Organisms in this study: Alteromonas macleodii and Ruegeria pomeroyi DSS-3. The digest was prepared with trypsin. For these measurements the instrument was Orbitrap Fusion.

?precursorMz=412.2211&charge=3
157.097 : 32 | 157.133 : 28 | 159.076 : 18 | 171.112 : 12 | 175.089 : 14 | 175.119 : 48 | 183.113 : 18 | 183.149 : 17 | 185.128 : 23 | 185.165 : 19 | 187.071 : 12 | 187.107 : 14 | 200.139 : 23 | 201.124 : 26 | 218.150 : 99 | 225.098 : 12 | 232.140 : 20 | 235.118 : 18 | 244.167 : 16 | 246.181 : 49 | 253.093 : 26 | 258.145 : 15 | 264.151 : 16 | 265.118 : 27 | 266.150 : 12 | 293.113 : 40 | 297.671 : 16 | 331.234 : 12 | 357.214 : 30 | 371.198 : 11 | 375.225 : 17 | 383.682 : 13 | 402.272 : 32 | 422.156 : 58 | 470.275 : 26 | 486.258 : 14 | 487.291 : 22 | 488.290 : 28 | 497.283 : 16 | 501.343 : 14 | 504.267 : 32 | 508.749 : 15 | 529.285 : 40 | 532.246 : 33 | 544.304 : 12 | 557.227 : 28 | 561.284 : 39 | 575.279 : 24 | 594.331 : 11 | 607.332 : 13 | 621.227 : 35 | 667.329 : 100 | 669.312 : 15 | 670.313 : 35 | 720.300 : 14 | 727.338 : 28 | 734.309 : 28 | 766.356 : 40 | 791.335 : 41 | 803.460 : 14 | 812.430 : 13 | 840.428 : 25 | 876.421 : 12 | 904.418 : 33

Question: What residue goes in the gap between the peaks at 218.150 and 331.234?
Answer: Observed difference: 113.084. Matching residue: leucine or isoleucine (L/I). Residue mass: 113.084.

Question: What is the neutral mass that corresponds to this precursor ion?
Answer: Using (m/z − 1.00728) × 3, the mass is 1233.641 Da.

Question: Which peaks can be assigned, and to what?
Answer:
| m/z | ion |
|---|---|
| 218.150 | y2 |
| 331.234 | y3 |
| 402.272 | y4 |
| 501.343 | y5 |
| 561.284 | y10++ |
| 734.309 | b6 |
| 904.418 | b8 |
| 200.139 | y2-H2O |
| 529.285 | y10-CH4SO++ |
| 670.313 | b6-CH4SO |
| 201.124 | a2 |
| 876.421 | a8 |

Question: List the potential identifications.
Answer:
- IDRSM[Oxidation]DVAIAK - 99%

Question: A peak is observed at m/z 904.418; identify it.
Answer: The peak at m/z 904.418 belongs to b8, i.e. the first 8 residues (IDRSMDVA), charge 1+.

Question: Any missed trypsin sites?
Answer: Uncut after R3; total 1.